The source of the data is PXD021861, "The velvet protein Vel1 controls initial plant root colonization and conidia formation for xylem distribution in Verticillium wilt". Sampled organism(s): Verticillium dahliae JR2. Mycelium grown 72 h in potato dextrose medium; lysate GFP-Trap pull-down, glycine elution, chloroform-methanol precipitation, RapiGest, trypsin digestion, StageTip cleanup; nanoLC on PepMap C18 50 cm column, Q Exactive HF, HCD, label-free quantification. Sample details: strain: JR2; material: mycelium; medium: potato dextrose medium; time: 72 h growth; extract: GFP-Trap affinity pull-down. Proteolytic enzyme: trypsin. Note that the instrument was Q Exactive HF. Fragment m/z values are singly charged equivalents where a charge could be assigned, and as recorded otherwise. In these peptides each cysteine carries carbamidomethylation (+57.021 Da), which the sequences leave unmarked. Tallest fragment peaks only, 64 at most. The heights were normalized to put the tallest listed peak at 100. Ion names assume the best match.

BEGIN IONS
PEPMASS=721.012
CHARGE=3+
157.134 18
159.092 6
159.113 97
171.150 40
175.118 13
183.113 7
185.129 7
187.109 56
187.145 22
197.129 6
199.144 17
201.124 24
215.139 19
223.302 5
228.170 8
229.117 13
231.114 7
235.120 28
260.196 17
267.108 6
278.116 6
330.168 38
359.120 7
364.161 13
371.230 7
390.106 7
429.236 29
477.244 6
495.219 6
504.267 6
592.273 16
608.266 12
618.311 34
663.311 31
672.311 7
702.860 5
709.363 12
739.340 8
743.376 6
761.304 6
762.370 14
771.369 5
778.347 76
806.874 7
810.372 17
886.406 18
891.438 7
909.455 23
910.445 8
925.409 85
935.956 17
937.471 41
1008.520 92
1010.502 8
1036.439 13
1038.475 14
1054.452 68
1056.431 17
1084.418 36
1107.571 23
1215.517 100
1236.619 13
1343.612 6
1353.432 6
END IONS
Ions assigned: 260.20 [y2]; 504.27 [y4]; 618.31 [y5]; 778.35 [y6]; 925.41 [y7]; 1054.45 [y8]; 199.14 [b2]; 709.36 [b6]; 937.47 [b8]; 1008.52 [b9]; 1107.57 [b10]; 1236.62 [b11]; 371.23 [y3-H2O]; 761.30 [y6-NH3]; 1036.44 [y8-H2O]; 171.15 [a2]; 359.12 [internal NDE]; 364.16 [internal PHE]; 390.11 [internal CND]; 477.24 [internal PHEL]; 495.22 [internal HELD]; 592.27 [internal PHELD]; 663.31 [internal PHELDA]
Peptide: VVFPHELDAVEFCNDELK
How sure: secure
Modified residues: only the fixed ones; Share of listed intensity explained: 46%; Backbone bonds with an ion: 10 of 17; Precursor neutral mass: 2160.014 Da; Residues whose order the peaks leave open: F3-E6, L7-D8, D15-E16, L17-K18